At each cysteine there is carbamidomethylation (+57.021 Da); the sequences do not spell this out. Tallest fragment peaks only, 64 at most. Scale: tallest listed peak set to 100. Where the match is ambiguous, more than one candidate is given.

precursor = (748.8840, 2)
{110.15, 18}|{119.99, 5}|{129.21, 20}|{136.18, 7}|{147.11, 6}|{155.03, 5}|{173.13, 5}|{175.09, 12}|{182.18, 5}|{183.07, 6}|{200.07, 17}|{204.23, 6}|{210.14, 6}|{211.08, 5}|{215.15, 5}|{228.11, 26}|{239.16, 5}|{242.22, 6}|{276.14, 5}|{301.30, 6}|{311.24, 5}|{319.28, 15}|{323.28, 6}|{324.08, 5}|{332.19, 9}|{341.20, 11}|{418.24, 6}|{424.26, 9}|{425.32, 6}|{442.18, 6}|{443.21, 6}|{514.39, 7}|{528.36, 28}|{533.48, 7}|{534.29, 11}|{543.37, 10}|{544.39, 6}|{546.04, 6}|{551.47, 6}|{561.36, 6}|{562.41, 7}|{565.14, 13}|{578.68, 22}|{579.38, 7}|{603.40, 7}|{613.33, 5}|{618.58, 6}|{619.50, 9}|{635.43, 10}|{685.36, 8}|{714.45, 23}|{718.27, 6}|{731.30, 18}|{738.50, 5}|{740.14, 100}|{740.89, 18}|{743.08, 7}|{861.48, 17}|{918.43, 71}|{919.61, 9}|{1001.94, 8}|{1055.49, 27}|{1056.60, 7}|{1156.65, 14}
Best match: QVLTHGFTVD[-18.0106]GQGR
Probability correct: 0.80
Measured neutral mass: 1495.753 Da
Explained peaks: y1 (175.09); y6 (613.33); y7 (714.45); y8 (861.48); y9 (918.43); y10 (1055.49); y10(2+) (528.36); y11 (1156.65); y11(2+) (578.68); y12(2+) (635.43); b2 (228.11); b3 (341.20); b4 (442.18); b5 (579.38); y2-NH3 (215.15); b2-H2O (210.14); b3-H2O (323.28); b4-H2O (424.26); b5-H2O (561.36); b5-NH3 (562.41); a2 (200.07); p-H2O(2+) (740.14); imm H (110.15); imm F (119.99); y9 iso1 (919.61); y10 iso1 (1056.60)

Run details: The sample: organism: Salmonella enterica serovar Typhimurium; material: cells; medium: M9CA medium with glucose. Proteolytic enzyme: trypsin. MS instrument: Orbitrap Fusion Lumos. Expect fragment mass errors of up to 0.5 m/z.